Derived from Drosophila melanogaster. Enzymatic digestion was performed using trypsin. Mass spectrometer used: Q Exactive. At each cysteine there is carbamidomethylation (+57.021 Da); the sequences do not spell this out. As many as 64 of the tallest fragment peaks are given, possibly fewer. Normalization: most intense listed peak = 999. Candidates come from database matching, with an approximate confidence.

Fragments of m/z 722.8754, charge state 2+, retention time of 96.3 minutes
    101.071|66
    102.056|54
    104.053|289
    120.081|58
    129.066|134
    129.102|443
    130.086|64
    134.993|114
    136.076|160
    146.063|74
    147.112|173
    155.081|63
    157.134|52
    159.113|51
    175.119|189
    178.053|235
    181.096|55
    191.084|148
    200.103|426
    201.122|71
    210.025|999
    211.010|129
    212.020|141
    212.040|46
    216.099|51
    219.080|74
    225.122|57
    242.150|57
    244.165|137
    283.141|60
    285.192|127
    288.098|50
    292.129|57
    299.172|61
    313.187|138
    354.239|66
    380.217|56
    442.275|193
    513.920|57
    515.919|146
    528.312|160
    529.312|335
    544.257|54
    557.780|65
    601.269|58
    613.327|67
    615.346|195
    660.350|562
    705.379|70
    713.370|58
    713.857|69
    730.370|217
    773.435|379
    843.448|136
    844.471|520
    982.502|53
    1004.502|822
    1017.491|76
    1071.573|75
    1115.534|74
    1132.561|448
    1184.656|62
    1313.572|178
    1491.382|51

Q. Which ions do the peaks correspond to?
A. a2 101.07 | immonium M 104.05 | b2 129.07 | y1 175.12 | MS-CO internal 191.08 | b3 200.10 | MS internal 219.08 | LQ internal 242.15 | a4 285.19 | b4 313.19 | y4 442.28 | y5 529.31 | y10-H2O^2+ 557.78 | y6 660.35 | y7 773.44 | y8 844.47 | y9 1004.50 | y10-NH3 1115.53 | y10 1132.56

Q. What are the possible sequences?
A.
* GAALQCAIMSPAVR (0.99)

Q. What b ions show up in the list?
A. b2, b3 and b4.

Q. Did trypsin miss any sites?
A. No missed cleavages.

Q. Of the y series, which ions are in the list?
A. y1, y4, y5, y6, y7, y8, y9 and y10.

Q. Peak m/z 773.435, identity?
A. The ion at m/z 773.435 is y7, corresponding to the last 7 residues (IMSPAVR), charge 1+.